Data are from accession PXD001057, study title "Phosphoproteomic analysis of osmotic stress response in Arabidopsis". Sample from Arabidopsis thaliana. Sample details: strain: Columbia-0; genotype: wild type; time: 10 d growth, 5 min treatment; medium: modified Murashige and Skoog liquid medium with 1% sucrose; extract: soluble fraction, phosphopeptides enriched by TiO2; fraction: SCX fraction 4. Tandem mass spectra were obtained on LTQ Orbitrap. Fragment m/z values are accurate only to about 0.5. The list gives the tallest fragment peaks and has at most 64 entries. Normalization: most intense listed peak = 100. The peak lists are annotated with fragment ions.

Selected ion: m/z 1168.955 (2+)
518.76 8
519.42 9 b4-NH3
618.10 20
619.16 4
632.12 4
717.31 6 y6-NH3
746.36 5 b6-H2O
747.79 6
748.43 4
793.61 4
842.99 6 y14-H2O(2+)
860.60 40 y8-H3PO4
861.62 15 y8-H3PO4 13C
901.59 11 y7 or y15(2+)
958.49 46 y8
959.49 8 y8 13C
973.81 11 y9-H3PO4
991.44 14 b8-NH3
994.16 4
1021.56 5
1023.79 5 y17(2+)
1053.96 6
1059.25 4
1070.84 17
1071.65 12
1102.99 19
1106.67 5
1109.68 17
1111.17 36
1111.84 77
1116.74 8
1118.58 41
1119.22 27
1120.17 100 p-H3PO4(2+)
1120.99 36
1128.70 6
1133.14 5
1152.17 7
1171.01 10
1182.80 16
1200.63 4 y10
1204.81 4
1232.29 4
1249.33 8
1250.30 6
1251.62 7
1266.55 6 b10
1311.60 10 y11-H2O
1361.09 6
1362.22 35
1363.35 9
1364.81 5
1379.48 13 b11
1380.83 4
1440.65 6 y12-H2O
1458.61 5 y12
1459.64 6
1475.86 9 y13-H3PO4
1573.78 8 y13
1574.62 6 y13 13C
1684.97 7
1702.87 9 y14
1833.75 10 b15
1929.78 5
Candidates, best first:
1) QYEDVEDEEEIGS[Phospho]DDDLTR	0.95
Modified residues: phosphorylation on S13 | Explained intensity: 41% | Protein: U3 small nucleolar RNA-associated protein 18 homolog (At5g14050, Q9FMU5) | Protein positions: 21-39 | Precursor neutral mass: 2335.895 Da | Order not fixed by the main ion series: Q1-Y2, E3-V5, G12-D15, D16-R19